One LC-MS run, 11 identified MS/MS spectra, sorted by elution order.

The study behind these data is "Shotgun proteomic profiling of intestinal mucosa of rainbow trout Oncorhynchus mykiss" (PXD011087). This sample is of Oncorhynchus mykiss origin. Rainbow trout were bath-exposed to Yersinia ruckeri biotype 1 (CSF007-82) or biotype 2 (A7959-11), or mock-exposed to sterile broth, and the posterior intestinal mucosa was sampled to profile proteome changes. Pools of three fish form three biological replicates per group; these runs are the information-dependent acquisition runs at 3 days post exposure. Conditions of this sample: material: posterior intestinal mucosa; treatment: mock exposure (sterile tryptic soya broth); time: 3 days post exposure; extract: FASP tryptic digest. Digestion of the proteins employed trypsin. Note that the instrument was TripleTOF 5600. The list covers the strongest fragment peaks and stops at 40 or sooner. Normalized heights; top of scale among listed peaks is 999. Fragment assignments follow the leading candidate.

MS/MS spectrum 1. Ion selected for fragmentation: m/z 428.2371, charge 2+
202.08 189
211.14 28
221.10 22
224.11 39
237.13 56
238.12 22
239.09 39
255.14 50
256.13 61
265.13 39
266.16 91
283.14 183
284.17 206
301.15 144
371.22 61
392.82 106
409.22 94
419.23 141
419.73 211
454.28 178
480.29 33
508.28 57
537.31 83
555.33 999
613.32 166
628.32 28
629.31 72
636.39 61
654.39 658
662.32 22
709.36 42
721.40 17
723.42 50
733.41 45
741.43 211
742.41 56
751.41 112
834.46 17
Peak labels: y2+ +HK = 284.17 | y4+ +AV = 454.28 | y5+ +T = 555.33 | y6+ +V = 654.39 | y7+ +S = 741.43 | y7++ = 371.22 | b2+ +NS = 202.08 | b3+ +V = 301.15 | b7+ = 709.36 | y2-H2O+ = 266.16 | y6-H2O+ = 636.39 | y7-H2O+ = 723.42 | b3-H2O+ = 283.14 | precursor-H2O++ = 419.23 | precursor-NH3++ = 419.73 | internal-TAVH = 409.22
Best match: NSVTAVHK (confident)
Observed mass: 854.460 Da

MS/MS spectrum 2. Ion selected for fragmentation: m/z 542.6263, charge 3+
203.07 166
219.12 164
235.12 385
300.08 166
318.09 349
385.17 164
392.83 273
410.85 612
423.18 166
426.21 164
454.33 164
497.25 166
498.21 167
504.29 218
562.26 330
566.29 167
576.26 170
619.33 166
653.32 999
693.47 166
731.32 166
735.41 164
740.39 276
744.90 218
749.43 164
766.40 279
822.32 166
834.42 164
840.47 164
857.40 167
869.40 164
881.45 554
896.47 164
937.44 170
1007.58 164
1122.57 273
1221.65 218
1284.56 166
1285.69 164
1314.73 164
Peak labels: y9+ = 1122.57 | y10+ +V = 1221.65 | y13++ +GPI = 744.90 | b5+ = 504.29 | b6+ +D = 619.33 | b13++ = 740.39
Best match: HGPIVDTTRPLYEK (probable) / HGPLVDTTRPLYEK (unlikely)
Leucine and isoleucine cannot be told apart here.
Observed mass: 1624.857 Da

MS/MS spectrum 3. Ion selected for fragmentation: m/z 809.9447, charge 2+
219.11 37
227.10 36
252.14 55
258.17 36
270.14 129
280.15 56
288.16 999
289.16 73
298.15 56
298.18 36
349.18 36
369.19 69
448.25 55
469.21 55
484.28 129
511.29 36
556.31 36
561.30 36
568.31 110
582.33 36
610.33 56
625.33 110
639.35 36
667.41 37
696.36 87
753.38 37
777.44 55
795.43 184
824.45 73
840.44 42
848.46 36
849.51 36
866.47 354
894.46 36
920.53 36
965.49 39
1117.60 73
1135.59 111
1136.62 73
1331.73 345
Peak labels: y3+ +PTA = 288.16 | y5+ +PV = 484.28 | y9+ = 824.45 | y13+ = 1136.62 | b7+ = 625.33 | b8+ +A = 696.36 | b9+ +V = 795.43 | b10+ +A = 866.47 | b13+ +PAT = 1135.59 | b13++ = 568.31 | b15+ +PV = 1331.73 | y3-H2O+ = 270.14 | b9-H2O+ = 777.44 | b10-H2O+ = 848.46 | b13-H2O+ = 1117.60
Best match: GAKPEAAAVAPATPVPTA (probable)
Observed mass: 1617.875 Da

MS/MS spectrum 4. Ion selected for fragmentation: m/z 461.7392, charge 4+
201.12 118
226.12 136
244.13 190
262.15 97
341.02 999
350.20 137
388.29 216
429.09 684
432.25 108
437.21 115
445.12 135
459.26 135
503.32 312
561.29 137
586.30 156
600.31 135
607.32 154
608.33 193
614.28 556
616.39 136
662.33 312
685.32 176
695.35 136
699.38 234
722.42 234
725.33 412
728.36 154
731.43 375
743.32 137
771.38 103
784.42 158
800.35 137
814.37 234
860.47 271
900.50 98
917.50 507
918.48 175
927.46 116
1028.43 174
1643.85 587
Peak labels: y3+ +KLK = 388.29 | y4+ +D = 503.32 | y6+ +DL = 731.43 | y7+ +E = 860.47 | y8+ +G = 917.50 | y8++ = 459.26 | y14+ = 1643.85 | b7+ = 814.37 | b8+ +L = 927.46 | y12-H2O++ = 699.38
Best match: AEVERDNLGEDLDKLK (probable)
Observed mass: 1842.928 Da

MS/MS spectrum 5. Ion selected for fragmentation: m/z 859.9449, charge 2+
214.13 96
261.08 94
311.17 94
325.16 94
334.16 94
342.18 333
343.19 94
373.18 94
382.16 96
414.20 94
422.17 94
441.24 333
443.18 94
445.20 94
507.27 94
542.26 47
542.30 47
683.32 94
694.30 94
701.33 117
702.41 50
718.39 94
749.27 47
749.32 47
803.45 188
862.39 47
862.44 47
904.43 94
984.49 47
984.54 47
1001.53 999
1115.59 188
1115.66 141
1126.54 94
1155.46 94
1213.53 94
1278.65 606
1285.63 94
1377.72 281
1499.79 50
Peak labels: y9+ = 1001.53 | y10+ +N = 1115.59 | y11+ +Y = 1278.65 | y12+ +V = 1377.72 | b3+ +NVQ = 342.18 | b4+ +V = 441.24 | y9-NH3+ = 984.49 | b6-NH3+ = 701.33
Best match: NVQVYNPTTNSLNVR (probable)
Observed mass: 1717.875 Da

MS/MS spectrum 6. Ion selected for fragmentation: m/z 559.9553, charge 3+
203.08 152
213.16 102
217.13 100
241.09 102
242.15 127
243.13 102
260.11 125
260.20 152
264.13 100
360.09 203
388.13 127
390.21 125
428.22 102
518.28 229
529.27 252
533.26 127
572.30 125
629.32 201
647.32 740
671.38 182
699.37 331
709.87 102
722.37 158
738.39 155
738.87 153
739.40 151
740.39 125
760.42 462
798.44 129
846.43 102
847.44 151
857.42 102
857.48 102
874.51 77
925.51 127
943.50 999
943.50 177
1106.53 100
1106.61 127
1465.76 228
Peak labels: y4+ = 428.22 | y5+ +T = 529.27 | y7+ +GI = 699.37 | y9+ +PF = 943.50 | y13++ = 709.87 | y14++ +G = 738.39 | b2+ +AM = 203.08 | b3+ +G = 260.11 | internal-GAI = 242.15
Best match: AMGAIQYPFGITSHGK (probable)
Protein match: Nidogen 1 (nid1a, A0A8C7NN62) | Protein's organism: Oncorhynchus mykiss | Observed mass: 1676.844 Da

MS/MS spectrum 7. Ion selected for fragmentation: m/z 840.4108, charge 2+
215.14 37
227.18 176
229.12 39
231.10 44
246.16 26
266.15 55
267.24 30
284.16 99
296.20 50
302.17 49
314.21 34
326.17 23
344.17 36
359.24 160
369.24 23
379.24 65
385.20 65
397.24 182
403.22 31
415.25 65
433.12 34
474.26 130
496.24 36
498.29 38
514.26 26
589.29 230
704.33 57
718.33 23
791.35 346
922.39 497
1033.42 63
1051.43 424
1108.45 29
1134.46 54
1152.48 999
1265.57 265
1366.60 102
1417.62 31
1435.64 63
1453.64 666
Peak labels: y2+ +AR = 246.16 | y3+ +I = 359.24 | y4+ +D = 474.26 | y5+ +D = 589.29 | y6+ +D = 704.33 | y7+ +S = 791.35 | y8+ +M = 922.39 | y9+ +E = 1051.43 | y10+ +T = 1152.48 | y11+ +L = 1265.57 | y12+ +T = 1366.60 | y13+ +S = 1453.64 | b2+ +LI = 227.18 | b3+ +S = 314.21 | b4+ +T = 415.25 | y9-H2O+ = 1033.42 | y10-H2O+ = 1134.46 | y13-H2O+ = 1435.64 | y13-H2O++ = 718.33 | b3-H2O+ = 296.20 | b4-H2O+ = 397.24 | internal-TL = 215.14 | internal-TE = 231.10 | internal-IST-H2O = 284.16 | internal-IST = 302.17 | internal-STLT = 403.22
Best match: LISTLTEMSDDDIAR (confident)
Observed mass: 1678.807 Da

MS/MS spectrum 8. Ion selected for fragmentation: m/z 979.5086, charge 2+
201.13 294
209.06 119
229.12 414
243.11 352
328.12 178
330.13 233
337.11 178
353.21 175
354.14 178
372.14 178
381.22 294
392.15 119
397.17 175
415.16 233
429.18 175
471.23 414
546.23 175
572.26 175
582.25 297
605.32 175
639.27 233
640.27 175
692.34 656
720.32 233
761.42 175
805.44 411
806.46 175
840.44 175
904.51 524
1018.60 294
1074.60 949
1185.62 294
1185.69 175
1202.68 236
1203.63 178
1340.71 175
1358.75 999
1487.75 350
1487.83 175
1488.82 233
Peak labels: y5+ = 605.32 | y6+ +S = 692.34 | y7+ +I = 805.44 | y8+ +V = 904.51 | y10+ +GL = 1074.60 | y11+ +Q = 1202.68 | y13+ +GV = 1358.75 | y14+ +E = 1487.83 | b2+ +VE = 229.12 | b4+ +NQ = 471.23 | y11-NH3+ = 1185.62 | b5-H2O+ = 582.25 | b6-H2O+ = 639.27 | b6-NH3+ = 640.27 | a2+ = 201.13 | internal-NQ = 243.11 | internal-NQEG = 429.18
Best match: VENQEGVQGLVISDTELK (probable)
Observed mass: 1957.003 Da

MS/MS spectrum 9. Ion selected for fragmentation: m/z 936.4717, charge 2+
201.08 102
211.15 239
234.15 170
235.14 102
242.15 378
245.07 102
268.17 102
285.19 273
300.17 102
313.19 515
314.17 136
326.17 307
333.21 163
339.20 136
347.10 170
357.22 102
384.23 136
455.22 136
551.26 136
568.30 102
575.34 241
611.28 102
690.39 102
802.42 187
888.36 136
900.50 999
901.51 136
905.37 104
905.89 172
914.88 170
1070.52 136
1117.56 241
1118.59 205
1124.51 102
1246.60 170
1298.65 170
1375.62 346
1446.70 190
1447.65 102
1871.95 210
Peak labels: y5+ = 575.34 | y8+ +PLD = 900.50 | y10+ +GC(+57.02) = 1117.56 | y11+ +E = 1246.60 | y12+ +E = 1375.62 | y13+ +A = 1446.70 | b3+ +LAG = 242.15 | b4+ +A = 313.19 | a4+ = 285.19 | internal-LAE = 314.17 | internal-PLD = 326.17 | internal-EGC(+57.02) = 347.10 | internal-PLDE = 455.22
Best match: LAGALAEEGC(+57.02)PLDEIVSK (probable)
Observed mass: 1870.929 Da

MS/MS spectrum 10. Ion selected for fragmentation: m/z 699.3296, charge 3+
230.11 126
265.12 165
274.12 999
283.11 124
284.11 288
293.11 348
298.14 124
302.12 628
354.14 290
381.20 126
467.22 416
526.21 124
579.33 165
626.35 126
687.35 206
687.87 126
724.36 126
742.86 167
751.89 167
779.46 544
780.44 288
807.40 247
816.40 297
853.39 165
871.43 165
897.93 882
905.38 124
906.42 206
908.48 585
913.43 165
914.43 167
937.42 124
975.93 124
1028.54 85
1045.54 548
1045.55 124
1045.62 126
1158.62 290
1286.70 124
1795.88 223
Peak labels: y4+ = 579.33 | y6+ +SI = 779.46 | y7+ +E = 908.48 | y8+ +H = 1045.54 | y9+ +L = 1158.62 | y10+ +Q = 1286.70 | y11++ +S = 687.35 | y12++ +E = 751.89 | y13++ +E = 816.40 | y14++ +Y = 897.93 | b2+ +DW = 302.12 | y13-H2O++ = 807.40 | b2-H2O+ = 284.11 | a2+ = 274.12 | internal-YE-CO = 265.12 | internal-YE = 293.11 | internal-HES = 354.14 | internal-LHES = 467.22
Best match: DWYEESQLHESIYQLR (confident)
Protein match: P1, F-box associated domain containing (nccrp1, A0A060VU61) | Protein's organism: Oncorhynchus mykiss | Observed mass: 2094.967 Da

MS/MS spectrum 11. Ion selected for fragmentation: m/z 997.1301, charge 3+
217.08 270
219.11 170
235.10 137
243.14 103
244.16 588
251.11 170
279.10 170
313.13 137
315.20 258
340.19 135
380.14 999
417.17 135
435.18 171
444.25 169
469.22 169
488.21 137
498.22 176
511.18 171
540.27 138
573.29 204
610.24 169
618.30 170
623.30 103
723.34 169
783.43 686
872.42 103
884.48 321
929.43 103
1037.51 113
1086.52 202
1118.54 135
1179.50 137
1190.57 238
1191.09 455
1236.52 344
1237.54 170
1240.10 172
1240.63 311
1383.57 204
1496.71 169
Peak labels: y2+ +PK = 244.16 | y3+ +A = 315.20 | y4+ +E = 444.25 | y5+ +E = 573.29 | y7+ +PL = 783.43 | y8+ +T = 884.48 | y19++ = 1118.54 | y21++ +GS = 1190.57 | y22++ +V = 1240.10 | b2+ +TD = 217.08 | b3+ +Y = 380.14 | b4+ +M = 511.18 | internal-PLEEA = 540.27
Best match: TDYMVGSYGPRPNEYDFLTPLEEAPK (probable)
Observed mass: 2988.368 Da